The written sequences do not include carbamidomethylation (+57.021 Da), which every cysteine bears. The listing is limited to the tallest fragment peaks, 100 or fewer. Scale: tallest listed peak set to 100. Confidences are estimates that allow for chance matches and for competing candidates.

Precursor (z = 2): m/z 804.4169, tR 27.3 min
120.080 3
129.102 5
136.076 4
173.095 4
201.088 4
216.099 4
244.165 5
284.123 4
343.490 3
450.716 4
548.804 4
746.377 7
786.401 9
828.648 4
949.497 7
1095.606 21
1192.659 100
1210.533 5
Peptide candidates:
  EATNPPVIQEEK[+27.9949]PK, 0.35
Precursor neutral mass: 1606.819 Da
Peak annotations: 129.102 -> y1-H2O; 201.088 -> b2; 216.099 -> internal TN; 244.165 -> y2; 284.123 -> b3-H2O; 786.401 -> y6; 1095.606 -> y9; 1192.659 -> y10

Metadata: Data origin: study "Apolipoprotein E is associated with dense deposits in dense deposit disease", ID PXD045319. The sample derives from Homo sapiens. Sample conditions: material: laser-microdissected glomeruli (FFPE kidney biopsy). Proteins were subjected to digestion with trypsin.